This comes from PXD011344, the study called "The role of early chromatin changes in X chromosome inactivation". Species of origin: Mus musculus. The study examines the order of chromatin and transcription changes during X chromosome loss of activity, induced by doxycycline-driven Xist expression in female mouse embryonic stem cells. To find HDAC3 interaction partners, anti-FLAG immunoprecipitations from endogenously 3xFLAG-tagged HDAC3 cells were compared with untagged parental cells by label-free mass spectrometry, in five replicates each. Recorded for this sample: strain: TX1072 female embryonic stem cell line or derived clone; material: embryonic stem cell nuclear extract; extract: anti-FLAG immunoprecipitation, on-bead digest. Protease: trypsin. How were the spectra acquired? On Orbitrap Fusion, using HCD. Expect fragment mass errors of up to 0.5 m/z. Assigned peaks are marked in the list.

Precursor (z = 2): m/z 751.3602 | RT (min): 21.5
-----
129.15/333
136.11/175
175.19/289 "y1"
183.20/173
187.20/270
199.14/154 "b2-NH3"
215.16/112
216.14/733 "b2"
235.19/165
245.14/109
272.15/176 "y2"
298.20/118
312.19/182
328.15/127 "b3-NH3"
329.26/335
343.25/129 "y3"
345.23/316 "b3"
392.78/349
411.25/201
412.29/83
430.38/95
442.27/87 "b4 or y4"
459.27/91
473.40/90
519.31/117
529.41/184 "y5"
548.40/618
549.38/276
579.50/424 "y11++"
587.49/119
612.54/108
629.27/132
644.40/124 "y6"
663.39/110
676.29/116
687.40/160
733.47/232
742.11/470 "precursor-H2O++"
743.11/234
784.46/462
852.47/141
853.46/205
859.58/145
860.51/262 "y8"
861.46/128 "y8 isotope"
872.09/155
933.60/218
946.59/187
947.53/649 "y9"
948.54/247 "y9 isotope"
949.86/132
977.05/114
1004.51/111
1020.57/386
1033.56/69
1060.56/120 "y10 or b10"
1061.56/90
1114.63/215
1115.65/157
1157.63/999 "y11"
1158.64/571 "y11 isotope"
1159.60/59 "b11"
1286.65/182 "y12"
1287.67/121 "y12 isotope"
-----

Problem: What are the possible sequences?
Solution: {"SQEPISSEDSVAPR": "99%"}

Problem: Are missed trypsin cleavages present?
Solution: Zero missed sites.

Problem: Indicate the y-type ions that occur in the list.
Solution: y1, y2, y3, y5, y6, y8, y9, y11 and y12.

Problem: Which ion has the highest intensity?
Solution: The peak at m/z 1157.63 belongs to y11, i.e. the last 11 residues (PISSEDSVAPR), charge 1+.